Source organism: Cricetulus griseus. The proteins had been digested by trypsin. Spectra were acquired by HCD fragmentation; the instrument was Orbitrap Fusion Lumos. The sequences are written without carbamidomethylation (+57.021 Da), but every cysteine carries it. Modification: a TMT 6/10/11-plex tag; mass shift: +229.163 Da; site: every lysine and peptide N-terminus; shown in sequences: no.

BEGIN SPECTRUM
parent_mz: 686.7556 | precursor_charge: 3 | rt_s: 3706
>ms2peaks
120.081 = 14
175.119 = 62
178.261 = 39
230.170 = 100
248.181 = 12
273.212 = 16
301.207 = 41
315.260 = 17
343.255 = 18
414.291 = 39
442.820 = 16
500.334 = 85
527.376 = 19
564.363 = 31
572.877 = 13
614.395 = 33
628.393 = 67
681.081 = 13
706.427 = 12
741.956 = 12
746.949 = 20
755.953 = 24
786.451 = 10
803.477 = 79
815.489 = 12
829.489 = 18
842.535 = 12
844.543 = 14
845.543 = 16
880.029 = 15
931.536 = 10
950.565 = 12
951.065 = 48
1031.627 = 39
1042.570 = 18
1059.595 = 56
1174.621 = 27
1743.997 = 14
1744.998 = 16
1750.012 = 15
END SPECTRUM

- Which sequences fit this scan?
  ALLKDQQPGTFLLR
Assignment confidence: confident

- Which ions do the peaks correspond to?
  230.170 cleaved tag | 500.334 b5^2+ | 803.477 y7 | 628.393 b7^2+ | 175.119 y1 | 1059.595 y9 | 301.207 b1 | 414.291 b2 | 564.363 b6^2+ | 1174.621 y10 | 755.953 b10^2+ | 746.949 b10-H2O^2+ | 527.376 b3 | 1042.570 y9-NH3 | 829.489 b11^2+ | 442.820 b4^2+ | 273.212 a1 | 120.081 imm. F | 681.081 precursor-NH3^3+ | 706.427 y6 | 931.536 y8 | 786.451 y7-NH3